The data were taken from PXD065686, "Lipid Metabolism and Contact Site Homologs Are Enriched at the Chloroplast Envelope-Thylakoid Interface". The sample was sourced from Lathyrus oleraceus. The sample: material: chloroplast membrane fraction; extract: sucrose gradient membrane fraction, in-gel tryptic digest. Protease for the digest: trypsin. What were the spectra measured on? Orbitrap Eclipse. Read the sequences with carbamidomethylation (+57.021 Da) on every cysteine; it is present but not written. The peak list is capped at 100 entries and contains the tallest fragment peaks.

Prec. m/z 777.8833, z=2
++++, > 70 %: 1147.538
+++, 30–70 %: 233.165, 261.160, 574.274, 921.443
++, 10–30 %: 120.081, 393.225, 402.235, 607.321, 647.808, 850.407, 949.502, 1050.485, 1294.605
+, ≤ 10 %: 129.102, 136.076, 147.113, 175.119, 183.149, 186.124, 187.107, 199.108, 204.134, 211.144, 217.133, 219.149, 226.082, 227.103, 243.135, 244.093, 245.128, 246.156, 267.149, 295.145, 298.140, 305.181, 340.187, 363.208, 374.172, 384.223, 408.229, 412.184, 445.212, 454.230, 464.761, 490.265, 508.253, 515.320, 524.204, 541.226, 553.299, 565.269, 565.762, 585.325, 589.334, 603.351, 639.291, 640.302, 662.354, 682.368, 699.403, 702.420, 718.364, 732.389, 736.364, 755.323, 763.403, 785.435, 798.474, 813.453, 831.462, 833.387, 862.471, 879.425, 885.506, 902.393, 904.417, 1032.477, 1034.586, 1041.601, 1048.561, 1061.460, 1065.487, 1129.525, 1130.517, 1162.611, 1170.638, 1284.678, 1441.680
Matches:
1) IFFPEANEVDFAR - confident
Precursor mass error: +0.4 ppm | Cleavages seen: 12 of 12 | Protein match: DUF1995 domain-containing protein (KIW84_024099, A0A9D4YIH7)
Fragment assignments:
* 120.08 = immonium F
* 175.12 = y1
* 199.11 = internal PE-CO
* 217.13 = internal FP-CO
* 226.08 = internal NE-H2O
* 227.10 = internal PE
* 233.17 = a2
* 244.09 = internal NE
* 245.13 = internal FP
* 246.16 = y2
* 261.16 = b2
* 267.15 = internal FF-CO
* 295.15 = internal FF
* 298.14 = internal PEA
* 374.17 = internal FPE
* 393.23 = y3
* 408.23 = b3
* 412.18 = internal PEAN
* 445.21 = internal FPEA
* 508.25 = y4
* 541.23 = internal PEANE
* 565.27 = y10-H2O(2+)
* 565.76 = y10-NH3(2+)
* 574.27 = y10(2+)
* 607.32 = y5
* 639.29 = y11-NH3(2+)
* 647.81 = y11(2+)
* 736.36 = y6
* 833.39 = y7-NH3
* 850.41 = y7
* 904.42 = y8-NH3
* 921.44 = y8
* 1032.48 = y9-H2O
* 1050.49 = y9
* 1129.53 = y10-H2O
* 1130.52 = y10-NH3
* 1147.54 = y10
* 1294.61 = y11
* 1441.68 = y12
Further peaks fit a co-eluting peptide: VFKDVIEPLENVSVTM[Oxidation]IPTGK [z=3] - y1 147.11, y2 204.13, y3 305.18, y4 402.24, b4 490.27, y5 515.32, b5 589.33, y6 662.35, b6 702.42, y7 763.40, b7 831.46, y8 862.47, y9 949.50, b9 1041.60, y11 1162.61, b10 1170.64, b11 1284.68